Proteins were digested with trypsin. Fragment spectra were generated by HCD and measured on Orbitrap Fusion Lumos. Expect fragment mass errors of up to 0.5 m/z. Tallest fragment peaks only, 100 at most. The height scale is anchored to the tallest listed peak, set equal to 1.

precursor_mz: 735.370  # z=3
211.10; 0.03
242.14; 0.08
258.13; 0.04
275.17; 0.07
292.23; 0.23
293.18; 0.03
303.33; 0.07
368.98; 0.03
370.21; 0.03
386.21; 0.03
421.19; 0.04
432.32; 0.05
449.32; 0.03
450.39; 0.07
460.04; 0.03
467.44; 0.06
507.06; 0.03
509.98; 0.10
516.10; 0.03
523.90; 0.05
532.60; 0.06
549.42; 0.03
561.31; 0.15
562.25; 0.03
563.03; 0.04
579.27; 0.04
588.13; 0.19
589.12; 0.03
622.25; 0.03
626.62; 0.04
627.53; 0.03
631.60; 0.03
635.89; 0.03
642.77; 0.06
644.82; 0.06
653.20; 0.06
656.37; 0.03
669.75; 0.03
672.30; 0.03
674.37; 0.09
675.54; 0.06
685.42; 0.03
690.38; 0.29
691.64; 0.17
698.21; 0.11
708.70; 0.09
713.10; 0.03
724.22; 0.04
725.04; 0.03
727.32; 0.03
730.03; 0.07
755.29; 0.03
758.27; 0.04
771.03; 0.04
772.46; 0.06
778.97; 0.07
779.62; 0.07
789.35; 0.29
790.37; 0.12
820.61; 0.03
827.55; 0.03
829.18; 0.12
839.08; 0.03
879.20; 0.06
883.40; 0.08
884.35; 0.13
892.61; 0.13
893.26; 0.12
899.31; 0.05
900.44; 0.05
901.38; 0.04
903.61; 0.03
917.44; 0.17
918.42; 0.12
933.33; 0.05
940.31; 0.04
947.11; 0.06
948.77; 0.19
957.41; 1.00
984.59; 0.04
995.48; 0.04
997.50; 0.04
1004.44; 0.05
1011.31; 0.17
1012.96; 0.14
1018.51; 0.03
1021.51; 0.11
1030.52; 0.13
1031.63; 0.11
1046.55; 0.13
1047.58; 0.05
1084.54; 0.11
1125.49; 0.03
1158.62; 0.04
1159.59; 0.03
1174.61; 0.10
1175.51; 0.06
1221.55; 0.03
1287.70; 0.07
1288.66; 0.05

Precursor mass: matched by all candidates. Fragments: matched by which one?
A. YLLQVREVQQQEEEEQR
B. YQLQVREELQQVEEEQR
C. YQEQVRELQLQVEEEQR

Best fit: C

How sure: 99%
Fragment assignments: 292.23 (b2), 303.33 (y2), 421.19 (b3), 432.32 (y3), 523.90 (b8 2+), 561.31 (y4), 562.25 (y4 M+1), 588.13 (b9 2+), 672.30 (y5-H2O), 690.38 (y5), 708.70 (b11 2+), 778.97 (y12 2+), 789.35 (y6), 790.37 (y6 M+1), 892.61 (y14 2+), 900.44 (y7-NH3), 901.38 (y7-NH3 M+1), 917.44 (y7), 918.42 (y7 M+1), 957.41 (y15 2+), 1021.51 (y16 2+), 1030.52 (y8), 1046.55 (b8), 1047.58 (b8 M+1), 1158.62 (y9), 1159.59 (y9 M+1), 1174.61 (b9), 1175.51 (b9 M+1), 1287.70 (b10), 1288.66 (b10 M+1)